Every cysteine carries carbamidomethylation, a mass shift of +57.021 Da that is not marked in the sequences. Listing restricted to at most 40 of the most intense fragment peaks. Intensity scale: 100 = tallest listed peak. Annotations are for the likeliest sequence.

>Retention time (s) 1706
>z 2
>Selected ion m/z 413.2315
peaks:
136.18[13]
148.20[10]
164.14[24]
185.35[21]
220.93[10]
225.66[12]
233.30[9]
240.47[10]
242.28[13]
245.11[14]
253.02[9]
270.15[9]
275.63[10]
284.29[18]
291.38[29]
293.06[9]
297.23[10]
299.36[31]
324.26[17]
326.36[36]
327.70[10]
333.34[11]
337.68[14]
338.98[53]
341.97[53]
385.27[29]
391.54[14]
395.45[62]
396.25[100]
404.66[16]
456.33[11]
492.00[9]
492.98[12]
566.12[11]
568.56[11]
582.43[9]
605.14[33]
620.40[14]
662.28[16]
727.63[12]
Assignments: 220.93: b2; 566.12: b5; 605.14: y5; 662.28: y6
Sequence: YGITMLK
Posterior probability: 90%
Close rivals: -
PTMs: none
Error: +2.2 ppm
Backbone bonds with an ion: 3 of 6
Protein's organism: Trichococcus patagoniensis
Precursor neutral mass: 824.448 Da
Order not shown by the fragments: I3-M5, L6-K7

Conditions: Origin (species): Trichococcus patagoniensis. Experimental condition: strain: DSM 18806T; material: cells; treatment: growth at 30 °C; extract: French press lysate, in-gel tryptic digest; fraction: gel slice b. The proteins underwent trypsin digestion. The fragmentation method was CID, and the measurements were made on LTQ Orbitrap. Low-resolution MS/MS; allow 0.5 m/z on fragment masses.